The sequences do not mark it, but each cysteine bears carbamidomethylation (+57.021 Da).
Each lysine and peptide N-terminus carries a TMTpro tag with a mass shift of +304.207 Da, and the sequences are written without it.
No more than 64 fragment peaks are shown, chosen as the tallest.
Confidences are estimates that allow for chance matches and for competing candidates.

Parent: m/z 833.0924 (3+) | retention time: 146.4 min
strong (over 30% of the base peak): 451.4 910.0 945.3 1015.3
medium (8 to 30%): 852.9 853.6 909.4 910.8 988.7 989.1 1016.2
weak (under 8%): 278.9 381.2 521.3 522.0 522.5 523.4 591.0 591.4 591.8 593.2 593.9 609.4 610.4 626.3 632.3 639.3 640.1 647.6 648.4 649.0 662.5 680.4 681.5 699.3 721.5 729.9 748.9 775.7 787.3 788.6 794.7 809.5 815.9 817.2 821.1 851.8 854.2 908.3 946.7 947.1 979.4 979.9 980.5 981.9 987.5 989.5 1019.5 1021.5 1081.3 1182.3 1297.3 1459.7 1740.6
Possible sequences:
1) VEDLCCTLYDMLASAK	0.90
Calculated monoisotopic mass: 2496.2560 Da | Mass error: -0.2 ppm | Intensity explained: 53% | Backbone bonds with an ion: 6 of 15 | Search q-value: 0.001 | Protein: Activating signal cointegrator 1 complex subunit 3 (Ascc3, E9PZJ8) | Position in protein: 244-259 | Neutral mass: 2496.255 Da | Order taken from the database: V1-Y9, D10-M11
Interpreted peaks: y1 = 451.4; y2 = 522.5; y2 isotope = 523.4; y3-H2O = 591.4; y3 = 609.4; y4-H2O = 662.5; y4 = 680.4; y4 isotope = 681.5; b9++ = 729.9; b11++ = 852.9; b12++ = 909.4; b13++ = 945.3; b14++ = 988.7; b15-H2O++ = 1015.3

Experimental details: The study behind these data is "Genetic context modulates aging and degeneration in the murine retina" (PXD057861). Species of origin: Mus musculus. Conditions of this sample: material: retina; mixed conditions: nine mouse strains at 4, 12 and 18 months, both sexes, plus pooled carrier channel. The sample was digested using trypsin. How were the spectra acquired? On Orbitrap Eclipse, using CID. Fragment m/z values are accurate only to about 0.5.